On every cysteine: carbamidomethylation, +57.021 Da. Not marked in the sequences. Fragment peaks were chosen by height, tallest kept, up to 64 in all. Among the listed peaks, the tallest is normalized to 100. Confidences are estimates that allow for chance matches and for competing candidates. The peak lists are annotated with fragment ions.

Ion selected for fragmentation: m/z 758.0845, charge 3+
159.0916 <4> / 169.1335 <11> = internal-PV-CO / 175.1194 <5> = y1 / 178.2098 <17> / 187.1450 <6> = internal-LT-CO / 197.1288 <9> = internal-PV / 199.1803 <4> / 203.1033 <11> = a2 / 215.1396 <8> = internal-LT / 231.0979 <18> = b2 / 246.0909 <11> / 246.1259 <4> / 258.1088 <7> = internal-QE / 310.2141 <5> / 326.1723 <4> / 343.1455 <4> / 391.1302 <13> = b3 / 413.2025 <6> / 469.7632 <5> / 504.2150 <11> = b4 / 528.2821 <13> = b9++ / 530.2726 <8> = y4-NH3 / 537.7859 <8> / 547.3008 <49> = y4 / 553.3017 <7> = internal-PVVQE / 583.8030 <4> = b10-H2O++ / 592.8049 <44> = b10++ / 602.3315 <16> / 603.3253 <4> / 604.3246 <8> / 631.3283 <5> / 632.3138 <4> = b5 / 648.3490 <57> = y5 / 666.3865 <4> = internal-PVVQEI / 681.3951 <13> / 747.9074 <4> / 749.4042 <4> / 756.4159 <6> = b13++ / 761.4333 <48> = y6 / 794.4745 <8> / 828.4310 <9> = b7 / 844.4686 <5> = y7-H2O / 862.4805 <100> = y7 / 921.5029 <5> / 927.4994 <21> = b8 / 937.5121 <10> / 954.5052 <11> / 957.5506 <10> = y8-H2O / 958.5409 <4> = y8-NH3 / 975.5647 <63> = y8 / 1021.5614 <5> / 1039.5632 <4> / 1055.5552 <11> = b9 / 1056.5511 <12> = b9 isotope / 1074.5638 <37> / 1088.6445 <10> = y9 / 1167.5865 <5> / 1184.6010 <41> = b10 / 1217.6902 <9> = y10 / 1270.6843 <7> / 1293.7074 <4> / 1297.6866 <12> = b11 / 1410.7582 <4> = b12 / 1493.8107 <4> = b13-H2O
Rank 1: TECIKPVVQEILTITPFQR
Confidence: 99%
Chemical formula: C102H170N26O30S; Theoretical neutral mass: 2271.2297 Da; Precursor error: +0.9 ppm; Matched intensity: 75%; Cleavages seen: 14 of 18; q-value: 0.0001
Another precursor seems to contribute: MNPVPDLFPPNFK/2 at m/z 758.39, with 246.0909 -> b2; 343.1455 -> b3; 602.3315 -> y5; 749.4042 -> y6; 1074.5638 -> y9; 1270.6843 -> y11

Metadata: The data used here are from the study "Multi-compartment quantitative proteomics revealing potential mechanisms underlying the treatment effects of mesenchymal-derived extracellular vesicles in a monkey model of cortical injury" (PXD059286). Biological source: Macaca mulatta. The proteins underwent trypsin digestion. Instrument and fragmentation method: Orbitrap Fusion Lumos, HCD.